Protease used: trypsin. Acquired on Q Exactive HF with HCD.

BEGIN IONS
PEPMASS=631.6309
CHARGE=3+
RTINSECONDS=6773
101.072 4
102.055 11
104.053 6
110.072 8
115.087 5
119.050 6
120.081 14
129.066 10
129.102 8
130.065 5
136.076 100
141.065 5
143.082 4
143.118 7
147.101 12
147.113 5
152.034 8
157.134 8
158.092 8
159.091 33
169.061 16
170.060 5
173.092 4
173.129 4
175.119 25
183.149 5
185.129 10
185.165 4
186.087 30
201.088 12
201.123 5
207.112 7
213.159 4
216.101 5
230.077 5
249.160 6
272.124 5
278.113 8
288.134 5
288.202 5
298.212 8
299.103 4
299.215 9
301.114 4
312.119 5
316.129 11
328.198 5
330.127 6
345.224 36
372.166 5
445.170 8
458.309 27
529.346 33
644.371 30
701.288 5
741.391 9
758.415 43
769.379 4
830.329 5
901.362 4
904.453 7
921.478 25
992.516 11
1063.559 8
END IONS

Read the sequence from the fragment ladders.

Precursor neutral mass is 1891.871 Da (m/z 631.6309, charge state 3+).

Beginning at water plus a proton (19.018), read the y ions from the C-terminus:
y1 175.119: +156.101 = R
y2 288.202: +113.083 = L/I
y3 345.224: +57.022 = G
y4 458.309: +113.085 = L/I
y5 529.346: +71.037 = A
y6 644.371: +115.025 = D
y7 758.415: +114.044 = N
y8 921.478: +163.063 = Y
y9 992.516: +71.038 = A
y10 1063.559: +71.043 = A
End of the y ladder to MH+: 829.32 = a gap of unknown composition

b ladder, starting at 1.007 for a proton, read from the N-terminus:
b2 186.087: +185.080 = a gap that may be A + N, or G + Q (this step gives no order)
b3 372.166: +186.079 = W
b 701.288: +329.122 = a gap of unknown composition
b 830.329: +129.041 = E
b 901.362: +71.033 = A

Sequence with mass gaps: {185.080}W{329.122}EAAYNDALGLR. Each L may be isoleucine.

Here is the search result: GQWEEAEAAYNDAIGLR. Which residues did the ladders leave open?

185.080 Da is GQ, whose residues add up to 185.080.
329.122 Da is EEA, whose residues add up to 329.122.
The peptide's calculated mass is 1891.870 Da.

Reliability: 99%
Labelled peaks:
m/z 136.076: immonium Y
m/z 758.415: y7
m/z 345.224: y3
m/z 159.091: immonium W
m/z 529.346: y5
m/z 186.087: b2
m/z 644.371: y6
m/z 458.309: y4
m/z 175.119: y1
m/z 921.478: y8
m/z 169.061: b2-NH3
m/z 201.088: int(EA)
m/z 102.055: immonium E
m/z 316.129: int(WE)
m/z 992.516: y9
m/z 185.129: int(AI)
m/z 741.391: y7-NH3
m/z 158.092: a2
m/z 1063.559: y10
m/z 157.134: int(AI-CO)
m/z 445.170: int(WEE)
m/z 278.113: int(YN)
m/z 904.453: y8-NH3
m/z 330.127: int(EEA)
m/z 288.134: int(WE-CO)
m/z 328.198: y3-NH3
m/z 312.119: int(EEA-H2O)
m/z 288.202: y2
m/z 115.087: int(AA-CO)
m/z 701.288: b6
m/z 272.124: int(AEA)
m/z 230.077: int(ND)
m/z 372.166: b3
m/z 830.329: b7
m/z 173.092: int(EA-CO)
m/z 301.114: int(NDA)
m/z 901.362: b8
m/z 143.082: int(AA)
m/z 101.072: immonium Q